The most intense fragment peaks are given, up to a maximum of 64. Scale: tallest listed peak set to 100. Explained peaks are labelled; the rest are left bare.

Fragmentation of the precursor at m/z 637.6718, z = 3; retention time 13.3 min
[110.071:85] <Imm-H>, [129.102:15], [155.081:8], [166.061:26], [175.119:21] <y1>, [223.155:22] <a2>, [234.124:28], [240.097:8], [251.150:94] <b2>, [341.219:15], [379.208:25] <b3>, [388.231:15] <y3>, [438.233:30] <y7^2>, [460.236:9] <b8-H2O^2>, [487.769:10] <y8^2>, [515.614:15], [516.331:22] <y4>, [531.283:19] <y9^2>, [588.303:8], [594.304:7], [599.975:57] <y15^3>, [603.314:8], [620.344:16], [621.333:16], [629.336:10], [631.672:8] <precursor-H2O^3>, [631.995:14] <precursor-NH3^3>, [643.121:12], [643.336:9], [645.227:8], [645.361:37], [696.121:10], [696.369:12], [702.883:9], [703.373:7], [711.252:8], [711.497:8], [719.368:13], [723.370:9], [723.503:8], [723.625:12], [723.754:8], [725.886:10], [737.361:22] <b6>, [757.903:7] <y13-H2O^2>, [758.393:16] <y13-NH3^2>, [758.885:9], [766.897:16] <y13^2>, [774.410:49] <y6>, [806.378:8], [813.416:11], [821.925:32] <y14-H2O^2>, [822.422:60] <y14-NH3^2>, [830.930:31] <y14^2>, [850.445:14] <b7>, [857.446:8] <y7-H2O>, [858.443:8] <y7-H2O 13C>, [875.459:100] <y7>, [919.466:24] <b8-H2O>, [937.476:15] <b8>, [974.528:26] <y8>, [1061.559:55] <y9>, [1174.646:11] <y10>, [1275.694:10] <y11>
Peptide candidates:
#1 LHQQETLSVTEEKNVR | near certain, 99%
Mods: none | Theoretical neutral mass: 1909.9858 Da | Explained intensity: 71% | Backbone bonds with an ion: 12 of 15 | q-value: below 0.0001 | Protein: L-serine dehydratase (Amuc_1268, B2URK8) | Protein positions: 92-107 | Neutral mass: 1909.994 Da

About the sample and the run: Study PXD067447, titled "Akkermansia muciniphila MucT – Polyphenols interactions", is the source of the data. Biological source: Akkermansia muciniphila ATCC BAA-835. The sample: strain: MucT (ATCC BAA-835); material: cells; medium: basal medium; treatment: vehicle control; time: 21 h. Peptides were produced with trypsin as the protease. Tandem mass spectra were obtained on Orbitrap Exploris 480 by means of HCD fragmentation.